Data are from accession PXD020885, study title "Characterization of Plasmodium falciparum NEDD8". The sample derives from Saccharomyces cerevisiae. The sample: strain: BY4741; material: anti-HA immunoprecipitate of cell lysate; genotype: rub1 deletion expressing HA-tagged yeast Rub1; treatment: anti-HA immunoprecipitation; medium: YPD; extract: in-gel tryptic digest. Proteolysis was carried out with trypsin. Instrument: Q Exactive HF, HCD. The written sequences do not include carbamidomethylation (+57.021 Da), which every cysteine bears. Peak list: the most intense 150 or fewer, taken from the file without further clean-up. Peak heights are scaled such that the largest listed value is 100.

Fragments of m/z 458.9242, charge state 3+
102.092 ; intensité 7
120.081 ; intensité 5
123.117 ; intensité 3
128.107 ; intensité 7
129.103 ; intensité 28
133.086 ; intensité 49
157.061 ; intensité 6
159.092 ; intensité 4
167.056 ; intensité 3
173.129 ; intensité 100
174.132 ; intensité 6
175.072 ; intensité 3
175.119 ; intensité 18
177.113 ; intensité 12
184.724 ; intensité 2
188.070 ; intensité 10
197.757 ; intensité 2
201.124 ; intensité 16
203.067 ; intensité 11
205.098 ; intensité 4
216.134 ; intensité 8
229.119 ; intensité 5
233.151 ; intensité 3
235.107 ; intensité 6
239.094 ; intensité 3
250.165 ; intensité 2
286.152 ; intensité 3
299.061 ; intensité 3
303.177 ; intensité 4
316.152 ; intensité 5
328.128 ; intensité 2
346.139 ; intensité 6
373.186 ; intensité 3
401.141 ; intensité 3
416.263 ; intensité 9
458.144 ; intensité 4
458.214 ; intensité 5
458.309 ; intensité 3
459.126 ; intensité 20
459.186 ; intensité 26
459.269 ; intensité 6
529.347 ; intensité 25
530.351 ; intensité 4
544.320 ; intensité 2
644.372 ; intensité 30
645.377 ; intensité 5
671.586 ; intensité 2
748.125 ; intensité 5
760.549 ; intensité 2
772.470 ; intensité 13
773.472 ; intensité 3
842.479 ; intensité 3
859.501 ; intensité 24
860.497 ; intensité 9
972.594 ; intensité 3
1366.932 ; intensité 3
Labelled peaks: 175.12 y1 +R, 303.18 y2 +Q, 416.26 y3 +L, 529.35 y4 +L, 644.37 y5 +D, 772.47 y6 +K, 859.50 y7 +S, 972.59 y8 +L, 201.12 b2 +SL, 286.15 y2-NH3, 842.48 y7-NH3, 173.13 a2, 175.07 internal-SD-CO, 203.07 internal-SD, 216.13 internal-SK, 229.12 internal-DL, 316.15 internal-LSD, 174.13 a2 isotope, 530.35 y4 isotope, 645.38 y5 isotope, 773.47 y6 isotope, 860.50 y7 isotope
Peptide call: SLSDLSKDLLQR (prob. 0.99)
Chemical formula: C58H103N17O21 | Bond coverage: 9 of 11 | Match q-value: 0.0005 | Protein match: Carbamoyl phosphate synthase arginine-specific large chain (CPA2, P03965) | Organism: Saccharomyces cerevisiae | Neutral mass: 1373.751 Da